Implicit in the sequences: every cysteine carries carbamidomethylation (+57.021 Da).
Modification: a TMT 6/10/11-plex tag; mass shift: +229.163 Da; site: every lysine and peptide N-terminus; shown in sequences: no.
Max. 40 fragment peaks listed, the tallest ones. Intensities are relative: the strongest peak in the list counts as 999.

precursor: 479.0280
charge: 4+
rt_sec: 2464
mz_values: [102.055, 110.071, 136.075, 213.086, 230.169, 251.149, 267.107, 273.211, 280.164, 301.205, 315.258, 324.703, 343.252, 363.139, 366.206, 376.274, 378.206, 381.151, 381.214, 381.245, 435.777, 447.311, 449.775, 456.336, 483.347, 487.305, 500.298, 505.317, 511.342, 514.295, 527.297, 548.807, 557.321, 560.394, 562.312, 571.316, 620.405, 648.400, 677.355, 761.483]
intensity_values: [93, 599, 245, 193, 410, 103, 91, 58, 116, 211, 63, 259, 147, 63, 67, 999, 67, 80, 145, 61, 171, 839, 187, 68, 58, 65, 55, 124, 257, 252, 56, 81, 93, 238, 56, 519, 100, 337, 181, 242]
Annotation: 376.274: y1, 447.311: y2, 110.071: imm H, 571.316: b8++, 230.169: whole tag, 648.400: b4, 324.703: b4++, 511.342: b3, 514.295: b7++, 761.483: b5, 560.394: y3, 301.205: b1, 213.086: internal-PD, 449.775: b6++, 677.355: b10++, 381.214: b8+++, 251.149: internal-LH, 620.405: a4, 102.055: imm E, 267.107: internal-HE, 381.151: internal-HEN, 363.139: internal-HEN-H2O, 381.245: b5++, 483.347: a3, 273.211: a1, 562.312: b8-H2O++
Likeliest peptide: APLHLHENPDLAK (confidence 99%)
Modifications: only the fixed ones
Chemical formula: C81[13C]8H143N21[15N]2O23
Error: -5.6 ppm
Matched intensity: 82%
Backbone bonds with an ion: 10 of 12
Source protein: Nck-associated protein 1-like (Nckap1l, Q8K1X4)
Location: 501-513
Protein's organism: Mus musculus
Observed mass: 1912.083 Da
Order not fixed by the main ion series: P2-L3, P9-D10

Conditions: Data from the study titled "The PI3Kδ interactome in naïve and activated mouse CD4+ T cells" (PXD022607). The sample originates from Mus musculus. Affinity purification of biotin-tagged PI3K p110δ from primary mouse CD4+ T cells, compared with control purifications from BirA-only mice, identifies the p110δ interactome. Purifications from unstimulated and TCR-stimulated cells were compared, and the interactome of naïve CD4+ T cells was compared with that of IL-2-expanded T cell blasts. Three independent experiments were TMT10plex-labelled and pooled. Recorded for this sample: material: CD4+ T cell blasts; extract: streptavidin affinity purification; mixed: p110δ-AviTag vs control pull-down, unstimulated vs TCR-stimulated. The digest was prepared with trypsin. The measurements used Q Exactive Plus as the mass spectrometer and HCD for fragmentation.